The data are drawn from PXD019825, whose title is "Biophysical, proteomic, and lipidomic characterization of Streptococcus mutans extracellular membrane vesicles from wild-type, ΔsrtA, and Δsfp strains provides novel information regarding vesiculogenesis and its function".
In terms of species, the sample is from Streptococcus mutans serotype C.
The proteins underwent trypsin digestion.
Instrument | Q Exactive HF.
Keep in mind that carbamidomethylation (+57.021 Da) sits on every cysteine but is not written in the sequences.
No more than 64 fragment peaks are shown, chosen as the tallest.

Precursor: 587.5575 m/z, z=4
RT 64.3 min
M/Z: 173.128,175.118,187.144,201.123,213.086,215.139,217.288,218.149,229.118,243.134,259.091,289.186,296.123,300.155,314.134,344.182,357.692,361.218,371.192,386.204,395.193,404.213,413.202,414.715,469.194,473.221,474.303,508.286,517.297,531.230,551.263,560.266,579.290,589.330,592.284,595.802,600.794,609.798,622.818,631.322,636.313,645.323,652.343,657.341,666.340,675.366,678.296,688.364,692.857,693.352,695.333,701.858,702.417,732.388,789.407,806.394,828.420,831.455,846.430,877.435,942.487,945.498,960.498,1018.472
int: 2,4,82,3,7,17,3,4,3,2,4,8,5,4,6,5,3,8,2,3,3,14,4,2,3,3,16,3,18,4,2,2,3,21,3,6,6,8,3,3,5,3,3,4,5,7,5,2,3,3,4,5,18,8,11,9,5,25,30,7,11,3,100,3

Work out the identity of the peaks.
201.123 is y2-NH3+ | 218.149 is y2+ | 289.186 is y3+ | 296.123 is internal-PDT-H2O | 300.155 is internal-ALD | 314.134 is internal-PDT | 357.692 is y8-H2O++ | 371.192 is internal-ALDA | 386.204 is y4-H2O+ | 395.193 is b6-NH3++ | 404.213 is y4+ | 413.202 is internal-PDTV | 414.715 is y10-H2O++ | 517.297 is y5+ | 531.230 is b4+ | 551.263 is b9-H2O++ | 560.266 is b9++ | 600.794 is b10-H2O++ | 609.798 is b10++ | 657.341 is b11-H2O++ | 666.340 is b11++ | 675.366 is y7+ | 678.296 is b5+ | 692.857 is b12-H2O++ | 693.352 is b12-NH3++ | 701.858 is b12++ | 732.388 is y8+ | 789.407 is y9+ | 806.394 is b6+ | 828.420 is y10-H2O+ | 846.430 is y10+ | 945.498 is y11+ | 1018.472 is b8+

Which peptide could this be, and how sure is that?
{"QMRDFKPDTVIAVGGGSALDAAK": "99%"}
Looks chimeric with: TIEELDLSVR (2+), giving 175.118 is y1+ | 215.139 is b2+ | 344.182 is b3+ | 361.218 is y3+ | 473.221 is b4+ | 474.303 is y4+ | 589.330 is y5+ | 702.417 is y6+ | 831.455 is y7+ | 960.498 is y8+